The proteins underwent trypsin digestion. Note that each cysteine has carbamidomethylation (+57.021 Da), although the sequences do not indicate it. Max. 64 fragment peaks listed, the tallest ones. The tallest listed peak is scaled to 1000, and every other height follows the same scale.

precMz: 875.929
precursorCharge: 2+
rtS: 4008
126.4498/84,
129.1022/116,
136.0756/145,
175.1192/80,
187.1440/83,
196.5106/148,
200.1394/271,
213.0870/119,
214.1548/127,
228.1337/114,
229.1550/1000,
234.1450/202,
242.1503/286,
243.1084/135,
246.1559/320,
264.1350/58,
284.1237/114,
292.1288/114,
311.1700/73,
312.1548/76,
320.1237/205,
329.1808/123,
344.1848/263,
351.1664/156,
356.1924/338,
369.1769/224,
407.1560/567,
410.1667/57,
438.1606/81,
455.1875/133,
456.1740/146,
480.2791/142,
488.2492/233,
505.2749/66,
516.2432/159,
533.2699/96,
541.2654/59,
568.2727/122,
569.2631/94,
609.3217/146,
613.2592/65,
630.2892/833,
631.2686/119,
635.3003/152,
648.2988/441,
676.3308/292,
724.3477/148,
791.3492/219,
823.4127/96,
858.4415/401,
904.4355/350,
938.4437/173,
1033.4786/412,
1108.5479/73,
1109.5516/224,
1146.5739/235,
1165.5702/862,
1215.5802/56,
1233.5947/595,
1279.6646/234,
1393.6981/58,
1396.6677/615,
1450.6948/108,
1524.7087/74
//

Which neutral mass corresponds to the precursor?
Neutral mass: 1749.843 Da; formula: (m/z − 1.00728) × 2.

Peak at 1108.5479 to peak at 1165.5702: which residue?
They sit 57.0223 apart, and that matches glycine (G) (residue mass 57.0215).

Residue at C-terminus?
K, lysine.

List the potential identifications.
ETAGNIGGLDVDEFVSK
Est. probability: 99%

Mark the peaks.
234.1450: y2
480.2791: y4
609.3217: y5
724.3477: y6
823.4127: y7
938.4437: y8
1108.5479: y10
1165.5702: y11
129.1022: y1-H2O
213.0870: b2-H2O
284.1237: b3-H2O
455.1875: b5-H2O
456.1740: b5-NH3
568.2727: b6-H2O
Probable second peptide in the scan: NLQYSLELDSLDDAR/2 at m/z 876.43, with y1 175.1192, b2 228.1337, y2 246.1559, b3 356.1924, y7 791.3492, y8 904.4355, y9 1033.4786, y11 1233.5947, y13 1524.7087